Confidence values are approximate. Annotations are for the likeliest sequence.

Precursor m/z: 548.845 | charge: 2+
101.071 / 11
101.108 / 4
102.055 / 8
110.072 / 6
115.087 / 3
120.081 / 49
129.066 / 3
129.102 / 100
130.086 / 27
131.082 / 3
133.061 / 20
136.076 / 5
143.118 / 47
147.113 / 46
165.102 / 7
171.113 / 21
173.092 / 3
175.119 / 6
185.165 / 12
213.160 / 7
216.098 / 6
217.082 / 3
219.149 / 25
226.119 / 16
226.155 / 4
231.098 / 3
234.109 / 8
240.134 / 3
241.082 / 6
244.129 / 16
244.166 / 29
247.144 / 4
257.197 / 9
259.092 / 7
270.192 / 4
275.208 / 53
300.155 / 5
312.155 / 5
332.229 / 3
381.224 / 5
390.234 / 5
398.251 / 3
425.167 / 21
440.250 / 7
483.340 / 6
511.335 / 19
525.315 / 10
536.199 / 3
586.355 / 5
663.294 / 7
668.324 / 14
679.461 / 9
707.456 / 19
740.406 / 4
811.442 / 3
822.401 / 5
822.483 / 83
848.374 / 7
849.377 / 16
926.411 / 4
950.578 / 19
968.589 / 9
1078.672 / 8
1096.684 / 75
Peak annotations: 101.071 [immonium Q], 101.108 [immonium K], 129.102 [y1-18], 130.086 [y1-17], 147.113 [y1], 257.197 [y2-18], 270.192 [b2], 275.208 [y2], 312.155 [internal-PVD], 381.224 [b3-17], 390.234 [y3], 398.251 [b3], 440.250 [internal-PVDK], 483.340 [a4], 511.335 [b4], 586.355 [y5], 679.461 [a6], 707.456 [b6], 822.483 [b7], 950.578 [b8], 1096.684 [p]
Possible identities:
- IRQLPVDKK	almost certain
Molecular formula: C49H89N15O13
Cleavages seen: 6 of 8

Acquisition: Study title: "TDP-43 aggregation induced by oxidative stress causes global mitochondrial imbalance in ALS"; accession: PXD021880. The origin of the sample is Mus musculus. Protein digestion was performed with trypsin. The experiment used Q Exactive HF as its mass spectrometer. Peaks come from MaxQuant's processed lists, in which most multiply charged fragments are given as 1+.